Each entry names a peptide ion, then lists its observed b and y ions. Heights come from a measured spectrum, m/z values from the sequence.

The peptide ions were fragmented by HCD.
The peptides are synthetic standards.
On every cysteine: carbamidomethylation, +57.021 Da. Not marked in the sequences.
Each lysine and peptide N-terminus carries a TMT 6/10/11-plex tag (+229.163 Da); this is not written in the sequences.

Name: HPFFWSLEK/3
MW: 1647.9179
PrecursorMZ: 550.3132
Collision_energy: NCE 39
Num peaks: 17
184.118 2 b1++
232.645 4 b2++
306.179 26 b3++
367.229 100 b1+
376.276 54 y1+
379.713 12 b4++
464.282 7 b2+
472.753 5 b5++
505.318 78 y2+
516.269 16 b6++
611.350 38 b3+
618.402 39 y3+
705.434 60 y4+
758.419 27 b4+
891.514 10 y5+
944.498 1 b5+
1038.582 3 y6+

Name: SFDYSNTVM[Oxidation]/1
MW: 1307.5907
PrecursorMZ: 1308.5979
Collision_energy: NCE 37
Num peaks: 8
166.053 2 y1+
317.202 15 b1+
464.271 12 b2+
579.298 100 b3+
742.361 19 b4+
829.393 20 b5+
943.436 26 b6+
1044.484 11 b7+

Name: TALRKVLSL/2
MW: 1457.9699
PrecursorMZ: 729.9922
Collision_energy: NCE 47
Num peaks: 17
132.102 5 y1+
219.134 10 y2+
331.218 74 b1+
332.218 8 y3+
402.255 100 b2+
472.826 4 y6++
514.853 12 b5++
515.339 72 b3+
529.368 4 y7++
564.387 21 b6++
564.887 7 y8++
620.929 7 b7++
664.445 8 b8++
671.440 82 b4+
788.544 17 y5+
944.645 8 y6+
1057.729 8 y7+

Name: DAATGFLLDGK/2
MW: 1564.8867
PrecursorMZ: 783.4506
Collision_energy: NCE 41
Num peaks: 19
345.197 74 b1+
376.276 13 y1+
416.234 51 b2+
433.297 100 y2+
487.271 42 b3+
548.324 20 y3+
588.319 18 b4+
645.341 33 b5+
661.408 14 y4+
774.492 7 y5+
792.409 31 b6+
905.493 14 b7+
921.561 3 y6+
978.582 6 y7+
1018.577 3 b8+
1079.630 4 y8+
1133.604 9 b9+
1150.667 2 y9+
1221.704 2 y10+

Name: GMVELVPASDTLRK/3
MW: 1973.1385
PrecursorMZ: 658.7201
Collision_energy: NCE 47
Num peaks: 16
287.192 29 b1+
323.234 2 y3++
373.758 15 y4++
376.276 40 y1+
418.232 48 b2+
517.301 41 b3+
532.377 2 y2+
558.832 9 y8++
608.367 2 y9++
645.461 1 y3+
646.343 100 b4+
746.509 11 y4+
759.427 38 b5+
858.496 8 b6+
1019.605 2 y7+
1116.657 13 y8+

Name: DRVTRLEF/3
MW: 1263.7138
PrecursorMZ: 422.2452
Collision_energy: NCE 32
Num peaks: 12
166.086 100 y1+
251.153 67 b2++
300.687 9 b3++
345.197 61 b1+
351.211 9 b4++
429.261 20 b5++
460.769 65 y7++
550.325 7 b7++
564.314 17 y4+
665.362 67 y5+
701.414 9 b4+
764.430 50 y6+

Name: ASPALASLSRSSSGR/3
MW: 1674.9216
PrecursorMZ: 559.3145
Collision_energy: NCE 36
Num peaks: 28
175.119 35 y1+
232.140 3 y2+
301.207 20 b1+
319.172 3 y3+
325.172 2 y6++
368.688 6 y7++
388.239 27 b2+
406.204 8 y4+
425.230 4 y8++
468.746 5 y9++
485.292 2 b3+
493.237 30 y5+
504.265 5 y10++
556.329 100 b4+
560.807 4 y11++
592.353 12 b10++
635.869 4 b11++
644.852 38 y13++
669.413 45 b5+
679.385 7 b12++
688.368 43 y14++
722.901 7 b13++
740.450 20 b6+
751.412 37 b14++
827.482 20 b7+
936.486 3 y9+
940.567 3 b8+
1007.523 2 y10+

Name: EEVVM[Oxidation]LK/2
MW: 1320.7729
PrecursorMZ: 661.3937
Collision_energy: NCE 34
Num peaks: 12
359.213 65 b1+
376.276 71 y1+
488.255 99 b2+
489.360 42 y2+
587.324 100 b3+
636.395 20 y3+
686.392 77 b4+
735.464 20 y4+
833.428 14 b5+
834.532 9 y5+
946.512 10 b6+
963.575 7 y6+

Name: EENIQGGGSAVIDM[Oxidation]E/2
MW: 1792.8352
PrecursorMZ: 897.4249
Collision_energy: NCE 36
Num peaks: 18
148.060 3 y1+
295.096 76 y2+
359.213 15 b1+
410.123 52 y3+
488.255 27 b2+
523.207 15 y4+
602.298 87 b3+
622.275 4 y5+
715.382 87 b4+
843.441 100 b5+
900.462 24 b6+
957.484 21 b7+
1014.505 21 b8+
1101.537 39 b9+
1172.574 75 b10+
1271.643 44 b11+
1384.727 6 b12+
1499.754 5 b13+

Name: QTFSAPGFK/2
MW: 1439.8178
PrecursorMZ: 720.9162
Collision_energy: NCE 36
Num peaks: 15
358.229 36 b1+
376.276 21 y1+
459.276 21 b2+
523.344 6 y2+
580.366 7 y3+
606.345 18 b3+
677.418 100 y4+
693.377 39 b4+
748.456 17 y5+
764.414 31 b5+
835.488 15 y6+
918.488 4 b7+
982.556 8 y7+
1065.557 4 b8+
1083.604 12 y8+

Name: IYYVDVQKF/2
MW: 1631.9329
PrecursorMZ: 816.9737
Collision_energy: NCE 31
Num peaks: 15
343.254 87 b1+
506.318 55 b2+
523.344 31 y2+
651.403 35 y3+
669.381 50 b3+
734.434 61 b8++
750.471 81 y4+
768.449 32 b4+
865.498 53 y5+
883.476 100 b5+
964.567 38 y6+
982.545 27 b6+
1110.603 21 b7+
1127.630 47 y7+
1290.693 83 y8+

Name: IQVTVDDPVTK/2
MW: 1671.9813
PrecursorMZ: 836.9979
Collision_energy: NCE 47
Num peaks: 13
343.254 83 b1+
376.276 36 y1+
471.313 100 b2+
477.323 42 y2+
570.381 24 b3+
576.392 6 y3+
671.429 17 b4+
673.445 45 y4+
770.497 2 b5+
788.472 3 y5+
885.524 7 b6+
903.498 2 y6+
1000.551 10 b7+

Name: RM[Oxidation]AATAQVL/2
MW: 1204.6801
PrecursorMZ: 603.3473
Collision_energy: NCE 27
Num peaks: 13
132.102 3 y1+
231.170 10 y2+
359.229 2 y3+
386.271 1 b1+
388.718 2 b5++
424.237 3 b6++
488.266 61 b7++
537.800 100 b8++
604.344 10 b3+
675.381 1 b4+
776.429 1 b5+
847.466 3 b6+
975.524 8 b7+

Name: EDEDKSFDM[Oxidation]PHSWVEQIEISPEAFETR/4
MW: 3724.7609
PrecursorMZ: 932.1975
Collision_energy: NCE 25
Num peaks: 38
175.119 6 y1+
276.167 9 y2+
405.209 6 y3+
425.209 17 y7++
468.725 6 y8++
474.240 4 b2+
552.278 7 y4+
602.619 4 b11+++
603.282 4 b3+
623.315 7 y5+
631.629 11 b12+++
693.656 6 b13+++
710.359 4 y12++
712.851 19 b8++
718.309 9 b4+
726.679 33 b14+++
752.357 6 y6+
769.693 35 b15+++
786.369 9 b9++
812.379 80 b16+++
849.410 89 y7+
850.074 72 b17+++
893.088 100 b18+++
903.424 9 b11++
917.455 20 y15++
930.783 52 b19+++
936.442 98 y8+
946.940 4 b12++
959.793 35 b20+++
1049.526 48 y9+
1089.514 6 b14++
1151.544 7 y19++
1154.036 9 b15++
1178.569 70 y10+
1274.607 6 b17++
1291.653 20 y11+
1419.711 9 y12+
1548.754 11 y13+